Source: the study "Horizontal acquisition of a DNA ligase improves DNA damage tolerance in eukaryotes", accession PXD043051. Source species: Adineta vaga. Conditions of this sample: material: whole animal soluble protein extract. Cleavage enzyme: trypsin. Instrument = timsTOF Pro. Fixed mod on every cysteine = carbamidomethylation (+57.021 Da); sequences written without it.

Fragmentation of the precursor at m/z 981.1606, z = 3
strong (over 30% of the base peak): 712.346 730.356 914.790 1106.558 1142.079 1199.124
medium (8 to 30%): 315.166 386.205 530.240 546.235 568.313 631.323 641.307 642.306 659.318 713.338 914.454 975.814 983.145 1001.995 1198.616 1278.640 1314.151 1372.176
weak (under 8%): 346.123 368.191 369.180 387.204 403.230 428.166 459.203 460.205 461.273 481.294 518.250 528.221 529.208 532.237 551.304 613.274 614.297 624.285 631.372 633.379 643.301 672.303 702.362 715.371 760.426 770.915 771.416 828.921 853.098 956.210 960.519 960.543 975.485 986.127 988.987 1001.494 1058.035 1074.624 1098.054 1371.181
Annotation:
461.27,y5
631.37,y7 +GL
760.43,y8 +E
960.54,y10 +TV
770.92,y15^2
1001.49,y19^2
1058.04,y20^2 +L
1106.56,y21^2 +P
1142.08,y22^2 +A
1198.62,y23^2 +L
1278.64,y24^2 +C
1314.15,y25^2 +A
1371.18,y26^2 +N
914.45,y26^3
315.17,b3 +TVN
386.21,b4 +A
546.24,b5 +C
659.32,b6 +L
730.36,b7 +A
1098.05,y21-17^2
368.19,b4-18
369.18,b4-17
528.22,b5-18
529.21,b5-17
641.31,b6-18
712.35,b7-18
713.34,b7-17
631.32,a6
702.36,a7
975.49,precursor-17^3
459.20,int. NACL
672.30,int. PLCSVD
914.79,y26^3 13C
975.81,precursor-17^3 13C
1002.00,y19^2 13C
1199.12,y23^2 13C
Suggested sequence: TVNACLAPLCSVDGCHIITVEGLGSVAK (90%)
Modifications: only the fixed ones | Calculated monoisotopic mass: 2940.4507 Da | Share of listed intensity explained: 78% | Cleavages seen: 13 of 27 | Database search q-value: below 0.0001 | Neutral mass: 2940.460 Da